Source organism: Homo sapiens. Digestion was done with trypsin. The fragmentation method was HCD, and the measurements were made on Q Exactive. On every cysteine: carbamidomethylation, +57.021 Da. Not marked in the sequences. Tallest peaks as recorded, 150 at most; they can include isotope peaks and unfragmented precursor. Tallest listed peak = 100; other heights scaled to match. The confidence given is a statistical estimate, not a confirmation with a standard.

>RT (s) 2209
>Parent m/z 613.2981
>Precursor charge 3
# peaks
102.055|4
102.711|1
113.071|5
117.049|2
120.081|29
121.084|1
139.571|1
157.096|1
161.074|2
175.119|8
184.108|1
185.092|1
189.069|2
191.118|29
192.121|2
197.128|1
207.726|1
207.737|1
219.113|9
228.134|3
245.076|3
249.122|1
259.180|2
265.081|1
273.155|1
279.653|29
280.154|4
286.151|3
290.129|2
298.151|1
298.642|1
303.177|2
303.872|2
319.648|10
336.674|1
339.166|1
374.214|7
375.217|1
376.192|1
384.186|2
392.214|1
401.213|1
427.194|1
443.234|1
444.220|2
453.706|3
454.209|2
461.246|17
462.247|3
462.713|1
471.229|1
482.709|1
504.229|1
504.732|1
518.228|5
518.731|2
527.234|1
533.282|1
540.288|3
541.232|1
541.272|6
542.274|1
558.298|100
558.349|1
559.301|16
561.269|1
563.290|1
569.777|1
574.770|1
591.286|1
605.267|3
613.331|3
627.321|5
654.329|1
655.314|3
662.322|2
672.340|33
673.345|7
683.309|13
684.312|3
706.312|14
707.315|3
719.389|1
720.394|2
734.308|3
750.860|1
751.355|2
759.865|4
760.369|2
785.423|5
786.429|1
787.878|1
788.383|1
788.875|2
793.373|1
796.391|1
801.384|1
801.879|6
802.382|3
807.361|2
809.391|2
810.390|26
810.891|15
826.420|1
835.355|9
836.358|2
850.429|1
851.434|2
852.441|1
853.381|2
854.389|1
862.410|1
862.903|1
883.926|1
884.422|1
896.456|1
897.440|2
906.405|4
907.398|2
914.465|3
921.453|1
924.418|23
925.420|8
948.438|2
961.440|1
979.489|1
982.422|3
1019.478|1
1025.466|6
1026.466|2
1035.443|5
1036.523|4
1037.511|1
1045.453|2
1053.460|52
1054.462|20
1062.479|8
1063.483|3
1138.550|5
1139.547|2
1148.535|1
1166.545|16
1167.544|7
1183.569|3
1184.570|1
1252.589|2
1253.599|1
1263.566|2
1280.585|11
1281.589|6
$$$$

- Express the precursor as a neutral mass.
  Applying (m/z − 1.00728) × 3 yields 1836.872 Da.

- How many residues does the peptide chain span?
  16 residues in total.

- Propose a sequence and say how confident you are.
  - AFTGREFDELNPSAQR	99%

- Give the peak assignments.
  558.298,y5
1053.460,b9
672.340,y6
191.118,a2
120.081,F immonium
279.653,y5(2+)
810.390,y14(2+)
924.418,b8
1054.462,b9+i
461.246,y4
559.301,y5+i
1166.545,b10
810.891,y14(2+)+i
1280.585,b11
219.113,b2
175.119,y1
925.420,b8+i
374.214,y3
1167.544,b10+i
673.345,y6+i
1025.466,a9
1281.589,b11+i
801.879,y14-NH3(2+)
541.272,y5-NH3
1035.443,b9-H2O
518.228,b9-H2O(2+)
785.423,y7
1138.550,a10
280.154,y5(2+)+i
759.865,y13(2+)
906.405,b8-H2O
102.055,E immonium
540.288,y5-H2O
655.314,y6-NH3
228.134,internal LN
453.706,b8-H2O(2+)
802.382,y14-NH3(2+)+i
286.151,y2-NH3
914.465,y8
462.247,internal FTGR
245.076,internal DE
662.322,b6
897.440,y8-NH3
760.369,y13(2+)+i
1252.589,a11
518.731,b9-H2O(2+)+i
751.355,y13-NH3(2+)
454.209,b8-H2O(2+)+i
809.391,b7
192.121,a2+i
1139.547,a10+i
1026.466,a9+i
384.186,internal PSAQ
444.220,y4-NH3
303.177,y2
1263.566,b11-NH3
527.234,b9(2+)
121.084,F immonium+i
801.384,y14-H2O(2+)
786.429,y7+i
542.274,y5-NH3+i
533.282,b5
1148.535,b10-H2O
883.926,y15(2+)
884.422,y15(2+)+i
574.770,b10-H2O(2+)
336.674,y6(2+)
462.713,b8(2+)
157.096,internal PS-CO
654.329,y6-H2O
1253.599,a11+i
896.456,y8-H2O
185.092,internal PS
443.234,y4-H2O
750.860,y13-H2O(2+)
249.122,internal FT
375.217,y3+i

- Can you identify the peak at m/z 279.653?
  m/z 279.653 represents y5(2+), namely the last 5 residues (PSAQR), charge 2+.

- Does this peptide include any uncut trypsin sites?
  Cleavage did not occur after R5; the total is 1.

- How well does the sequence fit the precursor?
  Calculation gives m/z 613.2991, hence an error of -1.6 ppm.